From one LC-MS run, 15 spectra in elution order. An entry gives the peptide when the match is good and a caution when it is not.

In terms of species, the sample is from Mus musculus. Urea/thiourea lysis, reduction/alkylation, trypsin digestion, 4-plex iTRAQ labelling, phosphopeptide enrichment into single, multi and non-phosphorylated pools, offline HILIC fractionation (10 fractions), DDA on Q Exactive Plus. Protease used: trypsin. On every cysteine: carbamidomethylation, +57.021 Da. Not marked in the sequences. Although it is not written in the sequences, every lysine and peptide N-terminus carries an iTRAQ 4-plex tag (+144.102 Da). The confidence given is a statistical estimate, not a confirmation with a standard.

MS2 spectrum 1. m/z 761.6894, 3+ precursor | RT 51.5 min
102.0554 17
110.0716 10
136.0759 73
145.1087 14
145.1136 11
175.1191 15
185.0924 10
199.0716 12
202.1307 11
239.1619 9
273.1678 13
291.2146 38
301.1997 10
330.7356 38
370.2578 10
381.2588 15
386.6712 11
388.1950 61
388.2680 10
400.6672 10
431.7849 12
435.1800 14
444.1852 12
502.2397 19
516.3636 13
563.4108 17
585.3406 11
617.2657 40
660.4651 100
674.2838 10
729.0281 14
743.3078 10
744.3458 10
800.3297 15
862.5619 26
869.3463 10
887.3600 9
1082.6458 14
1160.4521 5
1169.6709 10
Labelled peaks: 102.06: immonium E; 136.08: immonium Y; 145.11: intact tag; 202.13: b1; 273.17: b2; 291.21: y1; 330.74: y3²⁺; 370.26: int. PK; 381.26: y4²⁺; 388.20: b3; 431.78: y5²⁺; 502.24: b4; 563.41: y2; 585.34: y8²⁺; 617.27: b5; 660.47: y3; 674.28: b6; 729.03: precursor-H3PO4³⁺; 743.31: b7-H3PO4; 800.33: b8-H3PO4; 862.56: y5; 887.36: b9-H3PO4; 1082.65: y7; 1160.45: b12-H3PO4; 1169.67: y8
Call: GADNDGS[+79.9663]GSESGYTTPKK [probable, 90%]; alternatively GADNDGSGS[+79.9663]ESGYTTPKK [unlikely, 10%]
These differ only in where the modification sits.
PTMs: phosphorylation on S7
Precursor mass error: +1.5 ppm

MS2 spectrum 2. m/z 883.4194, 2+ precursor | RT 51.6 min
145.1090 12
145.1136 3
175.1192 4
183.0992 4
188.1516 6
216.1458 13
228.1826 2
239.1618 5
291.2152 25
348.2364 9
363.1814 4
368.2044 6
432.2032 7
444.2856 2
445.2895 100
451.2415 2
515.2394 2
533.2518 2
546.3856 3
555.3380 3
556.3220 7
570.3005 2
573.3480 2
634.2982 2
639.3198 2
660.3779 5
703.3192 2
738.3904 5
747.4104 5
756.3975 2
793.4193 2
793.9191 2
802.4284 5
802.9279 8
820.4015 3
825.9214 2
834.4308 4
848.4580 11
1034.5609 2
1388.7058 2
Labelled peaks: 145.11: intact tag; 188.15: a1; 216.15: b1; 291.22: y1; 348.24: y2; 363.18: b2; 432.20: b3-H3PO4; 445.29: y3; 533.25: b4-H3PO4; 555.34: y4-H2O; 556.32: y4-NH3; 573.35: y4; 634.30: b5-H3PO4; 660.38: y5; 747.41: y6; 820.40: b7-H3PO4; 834.43: precursor-H3PO4²⁺; 848.46: y7; 1034.56: y9
Call: AM[+15.9949]S[+79.9663]TTSVTSSQPGK [probable, 85%]; alternatively AM[+15.9949]ST[+79.9663]TSVTSSQPGK [unlikely, 5%]
These differ only in where the modification sits.
PTMs: oxidation on M2 and phosphorylation on S3
Precursor mass error: +1.9 ppm

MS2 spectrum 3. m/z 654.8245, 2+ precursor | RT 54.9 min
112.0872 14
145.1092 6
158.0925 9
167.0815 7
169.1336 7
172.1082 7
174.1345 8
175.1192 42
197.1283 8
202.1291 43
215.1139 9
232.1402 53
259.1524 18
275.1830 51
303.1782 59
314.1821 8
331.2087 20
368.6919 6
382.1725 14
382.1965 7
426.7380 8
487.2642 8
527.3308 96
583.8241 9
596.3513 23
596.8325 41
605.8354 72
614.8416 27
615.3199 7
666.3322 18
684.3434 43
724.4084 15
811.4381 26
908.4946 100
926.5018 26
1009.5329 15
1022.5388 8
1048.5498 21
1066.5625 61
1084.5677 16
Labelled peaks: 112.09: immonium R-NH3; 145.11: intact tag; 158.09: y1-NH3; 169.13: int. PV-CO; 174.13: a1; 175.12: y1; 197.13: int. PV; 202.13: b1; 215.11: y2-NH3; 232.14: y2; 275.18: a2; 303.18: b2; 314.18: y3-NH3; 331.21: y3; 487.26: b4; 527.33: y5; 596.35: y6-H3PO4; 605.84: precursor-H3PO4²⁺; 615.32: b5; 684.34: b6-H3PO4; 724.41: y7-H3PO4; 811.44: y8-H3PO4; 908.49: y9-H3PO4; 1009.53: y10-H3PO4
Call: GTPSQS[+79.9663]PVVGR [confident, 99%]
PTMs: phosphorylation on S6
Precursor mass error: -0.9 ppm

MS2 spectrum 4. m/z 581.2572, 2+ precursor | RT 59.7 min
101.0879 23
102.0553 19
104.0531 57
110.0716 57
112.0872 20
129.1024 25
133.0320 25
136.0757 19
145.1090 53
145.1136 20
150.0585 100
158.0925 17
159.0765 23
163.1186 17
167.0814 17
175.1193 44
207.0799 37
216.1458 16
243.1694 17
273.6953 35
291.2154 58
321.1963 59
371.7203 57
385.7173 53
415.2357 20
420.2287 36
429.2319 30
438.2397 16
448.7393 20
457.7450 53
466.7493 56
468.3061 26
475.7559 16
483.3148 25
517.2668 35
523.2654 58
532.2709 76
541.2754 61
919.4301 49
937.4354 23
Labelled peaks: 102.06: immonium E; 104.05: immonium M; 112.09: immonium R-NH3; 145.11: intact tag; 150.06: y1; 207.08: y2; 216.15: b1; 321.20: b5-H3PO4²⁺; 385.72: b6-H3PO4²⁺; 429.23: b7-H3PO4²⁺; 457.75: b8-H3PO4²⁺; 468.31: b3-NH3; 532.27: precursor-H3PO4²⁺; 937.44: b7-H2O
Call: ALRSS[+79.9663]ESGM [probable, 90%]; alternatively ALRS[+79.9663]SESGM [unlikely, 5%]
These differ only in where the modification sits.
PTMs: phosphorylation on S5
Precursor mass error: -1.7 ppm

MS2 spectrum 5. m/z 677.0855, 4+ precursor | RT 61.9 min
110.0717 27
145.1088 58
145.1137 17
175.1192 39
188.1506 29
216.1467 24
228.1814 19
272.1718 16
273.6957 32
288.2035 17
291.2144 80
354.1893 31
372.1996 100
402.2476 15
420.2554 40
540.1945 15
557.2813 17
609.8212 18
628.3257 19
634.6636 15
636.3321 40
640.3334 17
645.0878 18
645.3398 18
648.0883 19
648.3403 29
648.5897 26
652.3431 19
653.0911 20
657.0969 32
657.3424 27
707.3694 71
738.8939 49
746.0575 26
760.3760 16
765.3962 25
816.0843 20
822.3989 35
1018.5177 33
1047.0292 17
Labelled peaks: 145.11: intact tag; 188.15: a1; 216.15: b1; 291.21: y1; 354.19: y5²⁺; 372.20: b3-H3PO4; 402.25: y2-H2O; 420.26: y2; 636.33: y4; 707.37: y5; 738.89: y11²⁺; 746.06: y17³⁺; 760.38: int. PSGKMD; 822.40: y6; 1018.52: y8
Call: ASS[+79.9663]PSGKMDGEKPVDASEEK [likely, 70%]; alternatively AS[+79.9663]SPSGKMDGEKPVDASEEK [unlikely, 15%]
These differ only in where the modification sits.

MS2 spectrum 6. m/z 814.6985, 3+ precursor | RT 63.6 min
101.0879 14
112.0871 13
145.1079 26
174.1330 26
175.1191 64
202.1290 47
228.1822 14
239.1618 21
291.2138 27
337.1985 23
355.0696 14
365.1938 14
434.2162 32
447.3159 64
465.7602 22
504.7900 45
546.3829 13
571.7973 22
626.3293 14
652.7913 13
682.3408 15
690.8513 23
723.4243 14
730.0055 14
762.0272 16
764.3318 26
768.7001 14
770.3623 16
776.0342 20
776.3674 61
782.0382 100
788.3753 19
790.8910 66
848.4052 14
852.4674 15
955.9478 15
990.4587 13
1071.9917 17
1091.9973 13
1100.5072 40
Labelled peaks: 112.09: immonium R-NH3; 145.11: intact tag; 174.13: a1; 175.12: y1; 202.13: b1; 337.20: a2; 365.19: b2; 434.22: b3-H3PO4; 447.32: y2; 504.79: y6²⁺; 626.33: y8²⁺; 682.34: y9-NH3²⁺; 690.85: y9²⁺; 723.42: y4; 764.33: b6-H3PO4; 782.04: precursor-H3PO4³⁺; 790.89: y11²⁺; 848.41: y12²⁺; 852.47: y5; 955.95: y14²⁺; 990.46: y15-H3PO4²⁺; 1071.99: y16-H3PO4²⁺
Call: GYS[+79.9663]SQDAEEQDREFEKR [confident, 98%]
PTMs: phosphorylation on S3
Precursor mass error: -0.1 ppm

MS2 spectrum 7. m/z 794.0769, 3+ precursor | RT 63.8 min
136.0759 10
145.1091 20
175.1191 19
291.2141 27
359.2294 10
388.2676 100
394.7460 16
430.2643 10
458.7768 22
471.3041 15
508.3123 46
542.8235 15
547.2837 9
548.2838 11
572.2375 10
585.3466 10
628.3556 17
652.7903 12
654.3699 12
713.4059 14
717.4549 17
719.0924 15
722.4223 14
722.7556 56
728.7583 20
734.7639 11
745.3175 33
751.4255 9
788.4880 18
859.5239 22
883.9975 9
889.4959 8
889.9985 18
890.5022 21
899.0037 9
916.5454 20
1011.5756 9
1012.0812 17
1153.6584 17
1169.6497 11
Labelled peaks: 145.11: intact tag; 291.21: y1; 359.23: b4²⁺; 388.27: y2; 394.75: b5²⁺; 430.26: b6²⁺; 458.78: b7²⁺; 471.30: y3-H3PO4; 508.31: y8-H3PO4²⁺; 717.45: b4; 788.49: b5; 859.52: b6; 916.55: b7; 1169.65: b10-H3PO4
Call: AKTQAAGPSS[+79.9663]PPRPPT[+79.9663]PK [likely, 80%]; alternatively AKTQAAGPS[+79.9663]SPPRPPT[+79.9663]PK [unlikely, 10%]
These differ only in where the modification sits.

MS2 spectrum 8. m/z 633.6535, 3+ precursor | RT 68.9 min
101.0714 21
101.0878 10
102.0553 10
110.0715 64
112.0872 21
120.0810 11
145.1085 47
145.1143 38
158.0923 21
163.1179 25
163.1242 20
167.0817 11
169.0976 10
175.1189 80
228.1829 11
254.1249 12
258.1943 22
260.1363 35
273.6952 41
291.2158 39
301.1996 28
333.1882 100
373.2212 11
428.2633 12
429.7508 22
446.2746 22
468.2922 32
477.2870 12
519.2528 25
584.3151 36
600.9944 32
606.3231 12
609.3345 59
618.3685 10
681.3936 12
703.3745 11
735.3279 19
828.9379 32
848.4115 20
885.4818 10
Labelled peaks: 101.07: immonium Q; 112.09: immonium R-NH3; 145.11: intact tag; 158.09: y1-NH3; 175.12: y1; 260.14: b1; 373.22: b2; 600.99: precursor-H3PO4³⁺; 618.37: y4-NH3
Call: DIPSDTQS[+79.9663]PVSTKR [unlikely, 30%]; alternatively DIPS[+79.9663]DTQSPVSTKR [unlikely, 10%]; alternatively DIPSDT[+79.9663]QSPVSTKR [unlikely, 10%]
These differ only in where the modification sits.

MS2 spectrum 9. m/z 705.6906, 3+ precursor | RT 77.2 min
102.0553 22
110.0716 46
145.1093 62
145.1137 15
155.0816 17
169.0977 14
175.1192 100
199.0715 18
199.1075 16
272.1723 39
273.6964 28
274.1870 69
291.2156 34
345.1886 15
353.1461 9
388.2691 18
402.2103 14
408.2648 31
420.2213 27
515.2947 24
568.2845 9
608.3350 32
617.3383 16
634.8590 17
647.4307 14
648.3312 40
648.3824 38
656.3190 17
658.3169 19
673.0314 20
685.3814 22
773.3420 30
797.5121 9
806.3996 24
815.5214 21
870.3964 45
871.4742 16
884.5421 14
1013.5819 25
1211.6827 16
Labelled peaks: 102.06: immonium E; 145.11: intact tag; 175.12: y1; 402.21: b3-H2O; 408.26: y6²⁺; 420.22: b3; 515.29: b4-H2O; 634.86: y11-H3PO4²⁺; 647.43: y4; 648.33: b5; 673.03: precursor-H3PO4³⁺; 685.38: y12-H3PO4²⁺; 797.51: y6-H2O; 806.40: b7; 815.52: y6; 884.54: y7-H3PO4; 1013.58: y8-H3PO4; 1211.68: y10-H3PO4
Call: STSIDTGPTES[+79.9663]PASLKR [confident, 99%]
PTMs: phosphorylation on S11
Precursor mass error: -0.0 ppm

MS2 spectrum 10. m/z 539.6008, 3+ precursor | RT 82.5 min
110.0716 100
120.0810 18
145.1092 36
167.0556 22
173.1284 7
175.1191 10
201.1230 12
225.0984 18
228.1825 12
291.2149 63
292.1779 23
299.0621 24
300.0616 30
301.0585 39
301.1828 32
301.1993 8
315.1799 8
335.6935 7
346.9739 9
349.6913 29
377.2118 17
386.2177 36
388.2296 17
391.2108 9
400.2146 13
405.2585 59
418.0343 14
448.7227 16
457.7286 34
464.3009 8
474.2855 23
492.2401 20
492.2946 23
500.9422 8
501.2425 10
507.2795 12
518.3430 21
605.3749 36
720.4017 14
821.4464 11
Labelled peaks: 110.07: immonium H; 120.08: immonium F; 145.11: intact tag; 173.13: int. LS-CO; 201.12: int. LS; 225.10: int. SH; 291.21: y1; 292.18: b1; 315.18: b4²⁺; 349.69: b5-H3PO4²⁺; 388.23: y2-NH3; 400.21: b6-H3PO4²⁺; 405.26: b2; 457.73: b7-H3PO4²⁺; 464.30: a3; 474.29: b3-H2O; 492.29: b3; 501.24: b8-H3PO4²⁺; 518.34: y3; 605.37: y4; 720.40: y5; 821.45: y6
Call: FLSHS[+79.9663]TDSLNK [probable, 95%]
PTMs: phosphorylation on S5
Precursor mass error: -2.8 ppm

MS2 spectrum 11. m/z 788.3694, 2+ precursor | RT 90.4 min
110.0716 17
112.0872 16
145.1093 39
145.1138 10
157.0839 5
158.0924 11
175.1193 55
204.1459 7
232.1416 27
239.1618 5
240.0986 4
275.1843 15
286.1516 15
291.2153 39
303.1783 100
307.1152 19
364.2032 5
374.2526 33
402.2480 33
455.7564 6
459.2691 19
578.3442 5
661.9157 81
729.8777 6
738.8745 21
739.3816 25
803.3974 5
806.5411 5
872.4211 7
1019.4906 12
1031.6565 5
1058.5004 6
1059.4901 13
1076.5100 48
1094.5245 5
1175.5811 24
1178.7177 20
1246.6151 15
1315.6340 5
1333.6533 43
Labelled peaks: 112.09: immonium R-NH3; 145.11: intact tag; 158.09: y1-NH3; 175.12: y1; 204.15: a1; 232.14: b1; 275.18: a2; 286.15: y2-NH3; 303.18: b2; 374.25: a3; 402.25: b3; 459.27: b4; 739.38: precursor-H3PO4²⁺; 803.40: y7; 872.42: y8-H3PO4; 1019.49: y9-H3PO4; 1076.51: y10-H3PO4; 1175.58: b11-H3PO4; 1246.62: y12-H3PO4
Call: SAVGFS[+79.9663]NGSLEQR [probable, 90%]; alternatively SAVGFSNGS[+79.9663]LEQR [unlikely, 10%]
These differ only in where the modification sits.
PTMs: phosphorylation on S6
Precursor mass error: +1.9 ppm

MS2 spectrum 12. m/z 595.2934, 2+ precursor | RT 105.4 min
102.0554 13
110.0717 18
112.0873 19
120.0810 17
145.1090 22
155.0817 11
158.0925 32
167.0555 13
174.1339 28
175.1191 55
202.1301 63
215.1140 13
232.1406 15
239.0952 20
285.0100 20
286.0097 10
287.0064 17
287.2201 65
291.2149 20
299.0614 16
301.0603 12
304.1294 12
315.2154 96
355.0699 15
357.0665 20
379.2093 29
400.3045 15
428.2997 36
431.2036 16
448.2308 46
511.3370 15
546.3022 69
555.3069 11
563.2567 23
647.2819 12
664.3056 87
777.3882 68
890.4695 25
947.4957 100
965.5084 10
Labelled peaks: 112.09: immonium R-NH3; 120.08: immonium F; 145.11: intact tag; 158.09: y1-NH3; 174.13: a1; 175.12: y1; 202.13: b1; 215.11: y2-NH3; 232.14: y2; 287.22: a2; 315.22: b2; 379.21: y3; 400.30: a3; 428.30: b3; 448.23: y4-H3PO4; 511.34: b4-H2O; 546.30: precursor-H3PO4²⁺; 563.26: y5-H3PO4; 664.31: y6-H3PO4; 777.39: y7-H3PO4; 890.47: y8-H3PO4
Call: GIITDS[+79.9663]FGR [probable, 90%]; alternatively GILTDS[+79.9663]FGR [unlikely, 5%]
Leucine and isoleucine cannot be told apart here.
PTMs: phosphorylation on S6
Precursor mass error: +5.1 ppm

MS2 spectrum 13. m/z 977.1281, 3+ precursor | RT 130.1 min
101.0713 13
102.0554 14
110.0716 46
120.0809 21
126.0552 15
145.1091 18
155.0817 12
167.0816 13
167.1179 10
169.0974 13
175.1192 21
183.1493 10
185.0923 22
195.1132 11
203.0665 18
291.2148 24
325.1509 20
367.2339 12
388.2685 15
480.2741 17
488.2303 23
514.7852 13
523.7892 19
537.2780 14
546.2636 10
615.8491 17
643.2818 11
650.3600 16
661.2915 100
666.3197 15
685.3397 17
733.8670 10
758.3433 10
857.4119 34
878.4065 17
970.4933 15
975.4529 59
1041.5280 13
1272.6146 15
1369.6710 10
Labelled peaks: 102.06: immonium E; 120.08: immonium F; 145.11: intact tag; 167.08: int. PS-H2O; 167.12: int. PP-CO; 169.10: int. AP; 175.12: y1; 185.09: int. PS; 195.11: int. PP; 325.15: y6-NH3²⁺; 488.23: y9²⁺; 537.28: y5; 546.26: b5; 643.28: b6-H2O; 661.29: b6; 666.32: y6; 685.34: y13²⁺; 733.87: y14²⁺; 758.34: b7; 857.41: b8; 878.41: y8; 970.49: b9; 975.45: y9; 1041.53: b10; 1272.61: y12; 1369.67: y13
Call: AGSGEDPVLAPSGT[+79.9663]PPPSIPPDETFGGR [likely, 65%]; alternatively AGSGEDPVLAPS[+79.9663]GTPPPSIPPDETFGGR [unlikely, 35%]
These differ only in where the modification sits.

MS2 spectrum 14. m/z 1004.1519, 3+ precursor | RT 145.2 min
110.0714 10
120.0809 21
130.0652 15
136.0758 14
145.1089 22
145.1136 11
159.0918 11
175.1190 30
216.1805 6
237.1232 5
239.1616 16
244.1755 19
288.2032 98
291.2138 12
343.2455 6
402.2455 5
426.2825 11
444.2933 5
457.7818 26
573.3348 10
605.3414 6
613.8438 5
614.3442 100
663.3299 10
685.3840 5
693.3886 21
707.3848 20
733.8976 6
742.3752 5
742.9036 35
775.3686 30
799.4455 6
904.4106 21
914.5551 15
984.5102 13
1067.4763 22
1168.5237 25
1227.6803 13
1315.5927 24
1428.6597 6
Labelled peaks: 120.08: immonium F; 136.08: immonium Y; 145.11: intact tag; 159.09: immonium W; 175.12: y1; 216.18: a1; 244.18: b1; 288.20: y2; 343.25: b2; 402.25: int. EK; 426.28: b3-H2O; 444.29: b3; 457.78: b6-H3PO4²⁺; 573.33: b4; 614.34: b9-H3PO4²⁺; 663.33: b9²⁺; 707.38: b10-H3PO4²⁺; 742.90: b11-H3PO4²⁺; 775.37: y7; 799.45: b12-H3PO4²⁺; 904.41: y8; 914.56: b6-H3PO4; 1067.48: y9; 1168.52: y10; 1227.68: b9-H3PO4; 1315.59: y11; 1428.66: y12
Call: VVTEKS[+79.9663]PTDWALFTYEGNSNDIR [confident, 98%]
PTMs: phosphorylation on S6
Precursor mass error: -0.9 ppm

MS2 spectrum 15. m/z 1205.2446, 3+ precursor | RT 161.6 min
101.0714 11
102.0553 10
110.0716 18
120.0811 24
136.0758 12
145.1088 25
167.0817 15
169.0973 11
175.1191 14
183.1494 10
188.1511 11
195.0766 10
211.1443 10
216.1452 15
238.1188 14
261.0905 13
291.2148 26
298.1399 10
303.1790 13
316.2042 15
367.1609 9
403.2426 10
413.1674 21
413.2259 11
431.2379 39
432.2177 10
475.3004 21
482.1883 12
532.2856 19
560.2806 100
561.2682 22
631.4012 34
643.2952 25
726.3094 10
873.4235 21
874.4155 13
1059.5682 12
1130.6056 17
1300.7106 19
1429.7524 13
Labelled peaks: 101.07: immonium Q; 102.06: immonium E; 120.08: immonium F; 145.11: intact tag; 169.10: int. PA; 188.15: a1; 216.15: b1; 261.09: int. ME; 291.21: y1; 298.14: int. PAE; 303.18: b2; 316.20: y4²⁺; 403.24: a3; 413.17: int. PAED; 413.23: b3-H2O; 431.24: b3; 475.30: y3; 532.29: a4; 560.28: b4; 631.40: y4; 873.42: b7-H3PO4; 1059.57: y8; 1130.61: y9; 1300.71: y11; 1429.75: y12
Call: ASQEPFS[+79.9663]PAEDVMETDLLEGLAANQDRPSK [probable, 90%]
PTMs: phosphorylation on S7
Precursor mass error: +6.1 ppm